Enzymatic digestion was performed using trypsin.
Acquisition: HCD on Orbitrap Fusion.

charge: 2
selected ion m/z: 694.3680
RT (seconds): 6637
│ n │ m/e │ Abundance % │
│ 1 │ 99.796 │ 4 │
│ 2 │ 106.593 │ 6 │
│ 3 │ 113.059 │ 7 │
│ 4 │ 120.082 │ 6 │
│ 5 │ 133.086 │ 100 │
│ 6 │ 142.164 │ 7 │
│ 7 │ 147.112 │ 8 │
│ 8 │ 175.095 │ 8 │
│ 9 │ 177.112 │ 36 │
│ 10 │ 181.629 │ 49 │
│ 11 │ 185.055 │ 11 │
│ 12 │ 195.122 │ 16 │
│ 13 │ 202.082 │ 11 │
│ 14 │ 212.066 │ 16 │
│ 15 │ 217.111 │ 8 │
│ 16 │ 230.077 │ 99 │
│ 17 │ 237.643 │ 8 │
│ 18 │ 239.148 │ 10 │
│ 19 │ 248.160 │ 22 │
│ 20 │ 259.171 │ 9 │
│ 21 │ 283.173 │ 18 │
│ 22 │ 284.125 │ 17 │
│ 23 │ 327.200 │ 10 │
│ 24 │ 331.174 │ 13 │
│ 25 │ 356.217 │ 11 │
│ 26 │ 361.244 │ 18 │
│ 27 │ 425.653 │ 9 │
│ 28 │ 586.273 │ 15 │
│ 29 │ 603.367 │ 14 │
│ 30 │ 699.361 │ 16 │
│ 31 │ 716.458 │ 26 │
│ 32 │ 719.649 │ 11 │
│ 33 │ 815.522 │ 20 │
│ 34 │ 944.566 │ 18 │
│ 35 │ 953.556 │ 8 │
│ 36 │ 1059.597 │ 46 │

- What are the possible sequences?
  DNVDEVIELITK
Estimated confidence: confident, 99%

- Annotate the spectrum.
  147.112 y1, 202.082 a2, 212.066 b2-18, 230.077 b2, 248.160 y2, 356.217 IEL internal, 361.244 y3, 603.367 y5, 716.458 y6, 815.522 y7, 944.566 y8, 1059.597 y9

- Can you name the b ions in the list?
  b2.